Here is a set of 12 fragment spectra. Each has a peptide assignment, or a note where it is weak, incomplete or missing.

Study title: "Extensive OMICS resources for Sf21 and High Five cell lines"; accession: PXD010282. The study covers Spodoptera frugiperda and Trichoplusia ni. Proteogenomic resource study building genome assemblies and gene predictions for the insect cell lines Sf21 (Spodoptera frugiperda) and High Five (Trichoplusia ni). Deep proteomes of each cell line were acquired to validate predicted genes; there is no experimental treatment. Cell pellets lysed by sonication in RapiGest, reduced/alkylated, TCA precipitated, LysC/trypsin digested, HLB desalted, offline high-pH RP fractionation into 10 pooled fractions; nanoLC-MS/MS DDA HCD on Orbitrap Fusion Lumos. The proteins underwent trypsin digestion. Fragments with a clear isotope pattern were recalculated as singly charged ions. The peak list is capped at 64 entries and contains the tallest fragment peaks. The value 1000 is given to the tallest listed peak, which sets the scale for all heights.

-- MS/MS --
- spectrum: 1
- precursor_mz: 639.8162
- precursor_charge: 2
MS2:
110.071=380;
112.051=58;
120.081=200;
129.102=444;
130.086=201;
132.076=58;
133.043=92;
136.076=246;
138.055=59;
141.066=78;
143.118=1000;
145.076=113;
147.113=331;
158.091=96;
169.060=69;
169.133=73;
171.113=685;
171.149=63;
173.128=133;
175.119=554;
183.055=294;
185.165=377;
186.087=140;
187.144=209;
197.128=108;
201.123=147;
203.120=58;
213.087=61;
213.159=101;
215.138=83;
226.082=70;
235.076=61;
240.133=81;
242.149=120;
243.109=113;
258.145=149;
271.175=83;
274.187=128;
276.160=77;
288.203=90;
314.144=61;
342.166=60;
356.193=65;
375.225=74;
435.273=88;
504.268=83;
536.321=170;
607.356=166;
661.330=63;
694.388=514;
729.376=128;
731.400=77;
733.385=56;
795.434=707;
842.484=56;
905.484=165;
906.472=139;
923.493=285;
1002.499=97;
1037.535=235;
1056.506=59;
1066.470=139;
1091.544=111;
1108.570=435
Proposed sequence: VLDSC[Carbamidomethyl]SIEVEK
Conf.: high, 85%
Monoisotopic mass: 1277.6173 Da; Share of listed intensity explained: 18%; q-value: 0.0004; Specificity: one end was not made by the enzyme; Order not fixed by the main ion series: V1-L2, D3-I7
Ions assigned:
* 147.113 = y1 +K
* 276.160 = y2 +E
* 375.225 = y3 +V
* 504.268 = y4 +E
* 1066.470 = y9
* 213.159 = b2 +VL
* 129.102 = y1-H2O
* 130.086 = y1-NH3
* 258.145 = y2-H2O
* 185.165 = a2
* 133.043 = imm(C(cam))

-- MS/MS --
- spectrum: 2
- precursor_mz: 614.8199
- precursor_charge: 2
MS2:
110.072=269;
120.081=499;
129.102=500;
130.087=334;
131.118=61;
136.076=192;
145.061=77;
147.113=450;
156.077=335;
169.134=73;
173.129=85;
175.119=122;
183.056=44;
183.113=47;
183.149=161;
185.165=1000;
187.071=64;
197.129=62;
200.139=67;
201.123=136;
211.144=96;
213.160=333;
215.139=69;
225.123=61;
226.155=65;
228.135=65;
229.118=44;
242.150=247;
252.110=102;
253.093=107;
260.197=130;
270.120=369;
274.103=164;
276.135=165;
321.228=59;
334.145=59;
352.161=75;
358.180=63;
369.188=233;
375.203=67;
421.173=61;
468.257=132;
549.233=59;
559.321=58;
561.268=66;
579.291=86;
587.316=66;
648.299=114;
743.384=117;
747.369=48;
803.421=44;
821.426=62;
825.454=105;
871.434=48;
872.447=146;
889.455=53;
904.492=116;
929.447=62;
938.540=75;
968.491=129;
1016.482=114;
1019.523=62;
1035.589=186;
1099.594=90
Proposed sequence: VLSGEFQVVNH
Conf.: very high, 99%
Monoisotopic mass: 1227.6248 Da; Share of listed intensity explained: 52%; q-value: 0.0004; Specificity: one end was not made by the enzyme; Order not fixed by the main ion series: V1-L2, G4-E5, F6-Q7
Ions assigned:
* 156.077 = y1 +H
* 270.120 = y2 +N
* 369.188 = y3 +V
* 468.257 = y4 +V
* 743.384 = y6 +FQ
* 929.447 = y8 +GE
* 1016.482 = y9 +S
* 213.160 = b2 +VL
* 252.110 = y2-H2O
* 253.093 = y2-NH3
* 352.161 = y3-NH3
* 579.291 = y5-NH3
* 185.165 = a2
* 145.061 = internal SG
* 173.129 = internal LS-CO
* 183.113 = internal LS-H2O
* 187.071 = internal GE
* 200.139 = internal QV-CO
* 201.123 = internal LS
* 228.135 = internal QV
* 274.103 = internal SGE
* 276.135 = internal FQ
* 375.203 = internal FQV
* 421.173 = internal SGEF
* 110.072 = imm(H)
* 120.081 = imm(F)

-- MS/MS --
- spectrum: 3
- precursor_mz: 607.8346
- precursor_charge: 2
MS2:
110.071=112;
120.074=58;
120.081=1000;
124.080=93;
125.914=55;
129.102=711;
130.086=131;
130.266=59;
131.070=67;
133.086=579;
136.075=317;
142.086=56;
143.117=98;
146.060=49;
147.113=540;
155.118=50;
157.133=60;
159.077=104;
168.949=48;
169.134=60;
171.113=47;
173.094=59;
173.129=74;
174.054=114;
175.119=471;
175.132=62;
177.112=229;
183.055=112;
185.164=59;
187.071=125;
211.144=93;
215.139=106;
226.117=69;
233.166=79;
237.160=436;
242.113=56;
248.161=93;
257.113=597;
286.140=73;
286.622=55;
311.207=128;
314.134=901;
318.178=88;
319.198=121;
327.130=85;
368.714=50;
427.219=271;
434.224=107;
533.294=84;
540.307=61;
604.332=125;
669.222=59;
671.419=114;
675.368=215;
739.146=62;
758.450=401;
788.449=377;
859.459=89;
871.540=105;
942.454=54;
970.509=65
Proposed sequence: [Formyl]-IDGILAAVDATK
Conf.: high, 90%
Monoisotopic mass: 1213.6554 Da; Share of listed intensity explained: 41%; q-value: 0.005; Order not fixed by the main ion series: none
Ions assigned:
* 147.113 = y1 +K
* 248.161 = y2 +T
* 319.198 = y3 +A
* 434.224 = y4 +D
* 533.294 = y5 +V
* 604.332 = y6 +A
* 675.368 = y7 +A
* 788.449 = y8 +L
* 142.086 = b1 +[Formyl]-I
* 257.113 = b2 +D
* 314.134 = b3 +G
* 427.219 = b4 +I
* 540.307 = b5 +L
* 129.102 = y1-H2O
* 130.086 = y1-NH3
* 286.140 = a3

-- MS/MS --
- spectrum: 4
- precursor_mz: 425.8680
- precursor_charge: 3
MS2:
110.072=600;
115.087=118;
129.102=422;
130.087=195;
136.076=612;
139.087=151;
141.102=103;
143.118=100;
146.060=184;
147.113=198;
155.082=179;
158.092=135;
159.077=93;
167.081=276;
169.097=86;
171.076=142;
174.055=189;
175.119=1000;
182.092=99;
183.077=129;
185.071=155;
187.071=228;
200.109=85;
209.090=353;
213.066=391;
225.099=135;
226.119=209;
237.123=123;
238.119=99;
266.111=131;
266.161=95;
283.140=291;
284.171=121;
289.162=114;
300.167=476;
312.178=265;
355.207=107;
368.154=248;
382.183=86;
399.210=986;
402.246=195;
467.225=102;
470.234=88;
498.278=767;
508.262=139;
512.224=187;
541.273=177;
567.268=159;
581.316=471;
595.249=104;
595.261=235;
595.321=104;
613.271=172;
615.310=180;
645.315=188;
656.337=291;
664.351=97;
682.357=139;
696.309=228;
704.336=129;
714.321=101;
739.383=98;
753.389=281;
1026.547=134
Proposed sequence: not identified

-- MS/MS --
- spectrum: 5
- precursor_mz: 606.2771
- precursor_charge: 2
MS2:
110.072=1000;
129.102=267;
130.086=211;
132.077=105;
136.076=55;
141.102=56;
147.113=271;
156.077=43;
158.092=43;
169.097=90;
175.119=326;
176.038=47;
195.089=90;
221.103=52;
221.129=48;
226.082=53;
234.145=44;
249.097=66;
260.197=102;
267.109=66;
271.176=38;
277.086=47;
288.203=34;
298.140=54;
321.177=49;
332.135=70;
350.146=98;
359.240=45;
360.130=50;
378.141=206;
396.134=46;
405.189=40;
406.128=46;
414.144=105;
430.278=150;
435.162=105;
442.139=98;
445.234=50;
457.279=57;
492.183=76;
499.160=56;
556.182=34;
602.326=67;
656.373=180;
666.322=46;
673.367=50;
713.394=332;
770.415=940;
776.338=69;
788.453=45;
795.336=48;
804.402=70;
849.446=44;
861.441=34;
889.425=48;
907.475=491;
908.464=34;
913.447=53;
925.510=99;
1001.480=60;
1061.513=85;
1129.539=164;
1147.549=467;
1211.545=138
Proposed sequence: [Formyl]-M[Oxidation]EHGGPEAAIR
Conf.: high, 90%
Monoisotopic mass: 1210.5401 Da; Share of listed intensity explained: 59%; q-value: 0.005; Order not fixed by the main ion series: P6-E7
Ions assigned:
* 175.119 = y1 +R
* 288.203 = y2 +I
* 359.240 = y3 +A
* 430.278 = y4 +A
* 656.373 = y6 +PE
* 713.394 = y7 +G
* 770.415 = y8 +G
* 907.475 = y9 +H
* 176.038 = b1 +[Formyl]-M[Oxidation]
* 442.139 = b3 +EH
* 499.160 = b4 +G
* 556.182 = b5 +G
* 158.092 = y1-NH3
* 271.176 = y2-NH3
* 445.234 = y9-H2O^2
* 378.141 = b3-CH4SO
* 435.162 = b4-CH4SO
* 492.183 = b5-CH4SO
* 277.086 = a2
* 414.144 = a3
* 1211.545 = precursor
* 195.089 = internal HG
* 249.097 = internal EH-H2O
* 267.109 = internal EH
* 298.140 = internal PEA
* 110.072 = imm(H)

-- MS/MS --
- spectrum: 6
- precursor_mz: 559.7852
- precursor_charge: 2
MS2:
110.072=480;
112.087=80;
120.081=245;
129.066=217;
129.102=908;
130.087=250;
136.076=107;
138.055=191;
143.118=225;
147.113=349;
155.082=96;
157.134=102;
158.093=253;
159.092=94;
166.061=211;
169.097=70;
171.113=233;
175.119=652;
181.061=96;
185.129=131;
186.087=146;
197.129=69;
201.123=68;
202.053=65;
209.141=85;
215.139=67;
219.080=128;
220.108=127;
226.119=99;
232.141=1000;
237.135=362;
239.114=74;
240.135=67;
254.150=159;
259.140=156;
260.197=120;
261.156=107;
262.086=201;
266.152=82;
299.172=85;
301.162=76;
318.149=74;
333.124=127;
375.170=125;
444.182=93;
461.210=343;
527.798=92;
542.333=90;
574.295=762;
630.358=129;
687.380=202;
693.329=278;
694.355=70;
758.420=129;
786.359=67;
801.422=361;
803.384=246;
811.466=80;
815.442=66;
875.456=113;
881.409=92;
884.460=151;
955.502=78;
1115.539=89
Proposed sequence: VAM[Oxidation]NILNN[Deamidated]GR
Conf.: very high, 98%
Monoisotopic mass: 1117.5550 Da; Share of listed intensity explained: 40%; Order not fixed by the main ion series: V1-A2, N7-N8
Ions assigned:
* 175.119 = y1 +R
* 232.141 = y2 +G
* 461.210 = y4 +NN[Deamidated]
* 574.295 = y5 +L
* 687.380 = y6 +I
* 801.422 = y7 +N
* 171.113 = b2 +VA
* 318.149 = b3 +M[Oxidation]
* 158.093 = y1-NH3
* 444.182 = y4-NH3
* 884.460 = y8-CH4SO
* 955.502 = y9-CH4SO
* 254.150 = b3-CH4SO
* 143.118 = a2
* 333.124 = internal AM[Oxidation]N
* 375.170 = internal M[Oxidation]NI
* 112.087 = imm(R-NH3)

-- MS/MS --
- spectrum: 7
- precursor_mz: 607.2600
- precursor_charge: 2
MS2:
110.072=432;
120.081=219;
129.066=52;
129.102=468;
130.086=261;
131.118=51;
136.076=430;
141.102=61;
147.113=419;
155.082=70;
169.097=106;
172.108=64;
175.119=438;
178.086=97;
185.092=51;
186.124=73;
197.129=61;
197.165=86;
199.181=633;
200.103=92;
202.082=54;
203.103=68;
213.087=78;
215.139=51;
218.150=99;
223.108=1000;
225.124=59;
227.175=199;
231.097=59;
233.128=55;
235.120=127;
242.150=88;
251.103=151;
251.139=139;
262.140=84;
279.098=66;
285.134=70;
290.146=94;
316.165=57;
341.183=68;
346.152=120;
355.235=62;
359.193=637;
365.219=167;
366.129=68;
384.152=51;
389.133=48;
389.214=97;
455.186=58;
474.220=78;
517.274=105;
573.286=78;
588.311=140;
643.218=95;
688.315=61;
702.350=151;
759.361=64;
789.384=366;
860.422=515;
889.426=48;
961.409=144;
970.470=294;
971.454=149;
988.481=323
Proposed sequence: SYDSADVDPDK isolated at M+2
Conf.: very high, 99%
Monoisotopic mass: 1210.4990 Da; Share of listed intensity explained: 37%; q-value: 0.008; Order not fixed by the main ion series: S1-Y2, S4-A5
Ions assigned:
* 147.113 = y1 +K
* 262.140 = y2 +D
* 359.193 = y3 +P
* 474.220 = y4 +D
* 573.286 = y5 +V
* 688.315 = y6 +D
* 961.409 = y9 +DSA
* 251.103 = b2 +SY
* 366.129 = b3 +D
* 129.102 = y1-H2O
* 130.086 = y1-NH3
* 341.183 = y3-H2O
* 223.108 = a2
* 389.133 = internal DSAD
* 136.076 = imm(Y)

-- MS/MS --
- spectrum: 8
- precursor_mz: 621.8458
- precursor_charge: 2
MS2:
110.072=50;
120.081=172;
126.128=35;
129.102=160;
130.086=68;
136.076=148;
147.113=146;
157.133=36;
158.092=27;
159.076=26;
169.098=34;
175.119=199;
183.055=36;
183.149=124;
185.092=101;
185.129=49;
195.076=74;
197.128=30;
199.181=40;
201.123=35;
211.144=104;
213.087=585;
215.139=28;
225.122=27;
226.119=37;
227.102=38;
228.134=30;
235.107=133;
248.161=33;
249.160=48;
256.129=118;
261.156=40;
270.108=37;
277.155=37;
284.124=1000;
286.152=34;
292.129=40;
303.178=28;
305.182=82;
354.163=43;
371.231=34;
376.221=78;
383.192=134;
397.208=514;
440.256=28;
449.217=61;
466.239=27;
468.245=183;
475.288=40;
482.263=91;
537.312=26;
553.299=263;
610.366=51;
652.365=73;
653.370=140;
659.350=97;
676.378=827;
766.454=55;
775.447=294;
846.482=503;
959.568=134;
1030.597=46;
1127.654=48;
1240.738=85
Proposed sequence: [Formyl]-SPALAVPLYQR
Conf.: high, 90%
Monoisotopic mass: 1241.6768 Da; Share of listed intensity explained: 70%; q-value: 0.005; Order not fixed by the main ion series: P7-L8
Ions assigned:
* 175.119 = y1 +R
* 303.178 = y2 +Q
* 466.239 = y3 +Y
* 676.378 = y5 +PL
* 775.447 = y6 +V
* 846.482 = y7 +A
* 959.568 = y8 +L
* 1030.597 = y9 +A
* 1127.654 = y10 +P
* 213.087 = b2 +[Formyl]-SP
* 284.124 = b3 +A
* 397.208 = b4 +L
* 468.245 = b5 +A
* 158.092 = y1-NH3
* 286.152 = y2-NH3
* 449.217 = y3-NH3
* 659.350 = y5-NH3
* 195.076 = b2-H2O
* 185.092 = a2
* 256.129 = a3
* 157.133 = internal AL-CO
* 169.098 = internal PA
* 183.149 = internal PL-CO
* 185.129 = internal AL
* 197.128 = internal VP
* 211.144 = internal PL
* 249.160 = internal LY-CO
* 277.155 = internal LY
* 292.129 = internal YQ
* 136.076 = imm(Y)

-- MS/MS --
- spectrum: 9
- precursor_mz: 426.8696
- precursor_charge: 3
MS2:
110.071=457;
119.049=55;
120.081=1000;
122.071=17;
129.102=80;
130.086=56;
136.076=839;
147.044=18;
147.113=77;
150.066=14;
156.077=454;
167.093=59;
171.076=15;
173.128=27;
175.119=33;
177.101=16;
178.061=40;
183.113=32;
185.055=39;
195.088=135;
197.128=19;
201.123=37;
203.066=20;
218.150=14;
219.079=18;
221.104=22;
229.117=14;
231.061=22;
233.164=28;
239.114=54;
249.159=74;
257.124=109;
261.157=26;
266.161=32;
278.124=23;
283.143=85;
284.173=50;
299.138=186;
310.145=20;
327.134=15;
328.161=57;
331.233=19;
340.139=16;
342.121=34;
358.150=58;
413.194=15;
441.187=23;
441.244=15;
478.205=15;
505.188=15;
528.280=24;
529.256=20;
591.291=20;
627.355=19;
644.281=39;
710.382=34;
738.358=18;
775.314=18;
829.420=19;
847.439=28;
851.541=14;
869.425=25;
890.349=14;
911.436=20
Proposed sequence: FYGHM[Oxidation]VSIATH
Conf.: very high, 98%
Monoisotopic mass: 1277.5863 Da; Share of listed intensity explained: 73%; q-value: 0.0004; Specificity: one end was not made by the enzyme; Order not fixed by the main ion series: F1-G3, H4-V6
Ions assigned:
* 156.077 = y1 +H
* 257.124 = y2 +T
* 328.161 = y3 +A
* 441.244 = y4 +I
* 528.280 = y5 +S
* 911.436 = y8 +HM[Oxidation]V
* 239.114 = y2-H2O
* 710.382 = y7-CH4SO
* 847.439 = y8-CH4SO
* 283.143 = a2
* 167.093 = internal GH-CO
* 173.128 = internal SI-CO
* 183.113 = internal SI-H2O
* 195.088 = internal GH
* 201.123 = internal SI
* 342.121 = internal GHM[Oxidation]
* 358.150 = internal YGH
* 441.187 = internal GHM[Oxidation]V
* 505.188 = internal YGHM[Oxidation]
* 110.071 = imm(H)
* 120.081 = imm(F)
* 136.076 = imm(Y)

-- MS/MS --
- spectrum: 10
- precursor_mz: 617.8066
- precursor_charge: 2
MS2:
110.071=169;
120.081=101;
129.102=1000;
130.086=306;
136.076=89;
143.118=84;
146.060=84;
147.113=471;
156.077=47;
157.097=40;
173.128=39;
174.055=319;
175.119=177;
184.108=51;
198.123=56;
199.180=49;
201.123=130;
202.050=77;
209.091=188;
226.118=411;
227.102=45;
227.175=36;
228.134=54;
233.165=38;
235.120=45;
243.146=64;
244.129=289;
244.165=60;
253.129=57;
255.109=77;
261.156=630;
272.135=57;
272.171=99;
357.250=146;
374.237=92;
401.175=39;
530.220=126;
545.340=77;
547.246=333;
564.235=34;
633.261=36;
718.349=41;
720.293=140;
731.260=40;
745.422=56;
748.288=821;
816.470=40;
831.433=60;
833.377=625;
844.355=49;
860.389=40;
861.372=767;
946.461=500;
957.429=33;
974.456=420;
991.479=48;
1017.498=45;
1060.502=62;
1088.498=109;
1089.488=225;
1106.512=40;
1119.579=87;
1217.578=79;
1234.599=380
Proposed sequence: DREEW[Dioxidation]LINK
Conf.: high, 90%
Monoisotopic mass: 1233.5990 Da; Share of listed intensity explained: 67%; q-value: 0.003; Order not fixed by the main ion series: none
Ions assigned:
* 147.113 = y1 +K
* 261.156 = y2 +N
* 374.237 = y3 +I
* 244.165 = y4^2 +L
* 1119.579 = y8
* 272.135 = b2 +DR
* 401.175 = b3 +E
* 530.220 = b4 +E
* 748.288 = b5 +W[Dioxidation]
* 861.372 = b6 +L
* 974.456 = b7 +I
* 1088.498 = b8 +N
* 129.102 = y1-H2O
* 130.086 = y1-NH3
* 243.146 = y2-H2O
* 244.129 = y2-NH3
* 255.109 = b2-NH3
* 731.260 = b5-NH3
* 957.429 = b7-NH3
* 720.293 = a5
* 833.377 = a6
* 946.461 = a7
* 1060.502 = a8
* 1234.599 = precursor
* 199.180 = internal LI-CO
* 227.175 = internal LI
* 228.134 = internal IN
* 633.261 = internal REEW[Dioxidation]

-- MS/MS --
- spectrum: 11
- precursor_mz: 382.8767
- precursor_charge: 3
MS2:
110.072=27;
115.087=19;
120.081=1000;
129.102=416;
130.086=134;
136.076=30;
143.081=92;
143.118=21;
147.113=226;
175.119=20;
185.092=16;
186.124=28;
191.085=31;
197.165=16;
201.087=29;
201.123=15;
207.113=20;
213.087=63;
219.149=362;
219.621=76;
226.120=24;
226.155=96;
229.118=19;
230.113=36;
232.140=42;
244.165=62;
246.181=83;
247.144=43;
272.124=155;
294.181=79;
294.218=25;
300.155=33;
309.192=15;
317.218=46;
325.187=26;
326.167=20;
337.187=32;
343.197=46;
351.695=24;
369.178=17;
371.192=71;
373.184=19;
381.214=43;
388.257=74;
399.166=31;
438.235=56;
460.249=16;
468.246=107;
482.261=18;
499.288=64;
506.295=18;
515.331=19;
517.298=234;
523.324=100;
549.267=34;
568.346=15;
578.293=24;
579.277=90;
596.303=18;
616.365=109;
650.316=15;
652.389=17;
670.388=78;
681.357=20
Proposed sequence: PKPDIQSSFK
Conf.: very high, 99%
Monoisotopic mass: 1145.6081 Da; Share of listed intensity explained: 51%; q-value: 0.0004; Order not fixed by the main ion series: P1-K2, P3-D4
Ions assigned:
* 147.113 = y1 +K
* 294.181 = y2 +F
* 381.214 = y3 +S
* 468.246 = y4 +S
* 596.303 = y5 +Q
* 226.155 = b2 +PK
* 438.235 = b4 +PD
* 219.621 = b4^2
* 129.102 = y1-H2O
* 130.086 = y1-NH3
* 578.293 = y5-H2O
* 579.277 = y5-NH3
* 185.092 = internal PD-CO
* 201.123 = internal DI-CO
* 213.087 = internal PD
* 229.118 = internal DI
* 120.081 = imm(F)

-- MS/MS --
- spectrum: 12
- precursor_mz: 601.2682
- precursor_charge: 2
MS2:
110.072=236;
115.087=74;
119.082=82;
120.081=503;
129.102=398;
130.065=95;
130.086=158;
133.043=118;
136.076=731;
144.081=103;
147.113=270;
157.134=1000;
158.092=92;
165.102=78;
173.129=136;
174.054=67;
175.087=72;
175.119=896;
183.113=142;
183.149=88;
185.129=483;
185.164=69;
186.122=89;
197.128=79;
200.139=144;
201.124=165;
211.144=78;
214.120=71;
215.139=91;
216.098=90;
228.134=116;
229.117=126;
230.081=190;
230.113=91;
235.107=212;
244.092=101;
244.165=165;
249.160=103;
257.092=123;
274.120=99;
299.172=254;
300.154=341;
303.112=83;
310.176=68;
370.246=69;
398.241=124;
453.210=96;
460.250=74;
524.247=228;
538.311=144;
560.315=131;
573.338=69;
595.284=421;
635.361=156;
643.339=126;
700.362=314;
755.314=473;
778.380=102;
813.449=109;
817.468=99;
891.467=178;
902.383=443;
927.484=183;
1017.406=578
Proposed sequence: ALDFC[Carbamidomethyl]AAYDR
Conf.: very high, 99%
Monoisotopic mass: 1200.5234 Da; Share of listed intensity explained: 54%; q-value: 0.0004; Specificity: one end was not made by the enzyme; Order not fixed by the main ion series: A1-L2, Y8-D9
Ions assigned:
* 175.119 = y1 +R
* 453.210 = y3 +YD
* 524.247 = y4 +A
* 595.284 = y5 +A
* 755.314 = y6 +C[Carbamidomethyl]
* 902.383 = y7 +F
* 1017.406 = y8 +D
* 185.129 = b2 +AL
* 300.154 = b3 +D
* 158.092 = y1-NH3
* 157.134 = a2
* 201.124 = internal LD-CO
* 229.117 = internal LD
* 235.107 = internal AY
* 303.112 = internal C[Carbamidomethyl]AA
* 120.081 = imm(F)
* 133.043 = imm(C(cam))
* 136.076 = imm(Y)